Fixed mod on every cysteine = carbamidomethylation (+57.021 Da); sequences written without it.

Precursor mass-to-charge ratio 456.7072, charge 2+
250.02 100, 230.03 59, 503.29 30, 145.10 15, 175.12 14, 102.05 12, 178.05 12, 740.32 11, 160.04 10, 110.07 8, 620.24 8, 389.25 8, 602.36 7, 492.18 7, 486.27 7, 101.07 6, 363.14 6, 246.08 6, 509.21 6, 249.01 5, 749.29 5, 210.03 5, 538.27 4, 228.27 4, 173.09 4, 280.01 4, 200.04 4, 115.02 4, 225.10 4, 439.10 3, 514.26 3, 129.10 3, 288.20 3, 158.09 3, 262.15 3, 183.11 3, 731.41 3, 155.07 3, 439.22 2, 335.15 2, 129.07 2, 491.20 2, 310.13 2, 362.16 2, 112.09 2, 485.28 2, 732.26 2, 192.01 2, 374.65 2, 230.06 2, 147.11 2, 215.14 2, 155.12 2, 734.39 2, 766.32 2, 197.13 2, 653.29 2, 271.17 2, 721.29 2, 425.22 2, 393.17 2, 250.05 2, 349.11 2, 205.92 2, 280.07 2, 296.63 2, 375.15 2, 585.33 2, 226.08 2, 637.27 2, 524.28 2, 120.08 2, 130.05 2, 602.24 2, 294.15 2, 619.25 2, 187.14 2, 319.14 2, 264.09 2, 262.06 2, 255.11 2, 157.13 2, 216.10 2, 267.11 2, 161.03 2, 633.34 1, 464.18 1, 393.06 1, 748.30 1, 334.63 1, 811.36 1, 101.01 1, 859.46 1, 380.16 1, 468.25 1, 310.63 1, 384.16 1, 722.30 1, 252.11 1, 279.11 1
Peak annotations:
  175.12 y1
  262.15 y2
  538.27 y4
  653.29 y5
  740.32 y6
  811.36 y7
  173.09 b2
  375.15 b4
  158.09 y1-NH3
  722.30 y6-H2O
  362.16 y6-NH3++
  145.10 a2
  102.05 E immonium
  112.09 R-NH3 immonium
  120.08 F immonium
Match: TASDFESR (prob. 90%)
Formula: C37H57N11O16 | Calculated mass: 911.3985 Da | Error: +1.5 ppm | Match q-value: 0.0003 | Observed mass: 911.400 Da | Residues whose order the peaks leave open: F5-E6

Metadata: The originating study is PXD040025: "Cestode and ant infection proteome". The sample was obtained from Temnothorax nylanderi. The study asks how the cestode Anomotaenia brevis changes its ant intermediate host Temnothorax nylanderi, which lives longer and changes behaviour and colour when infected. Haemolymph proteomes of infected ants and uninfected ants were compared to find parasite-secreted proteins and shifts in host proteins. Proteins were subjected to digestion with trypsin. Spectra were recorded on Q Exactive HF using HCD fragmentation.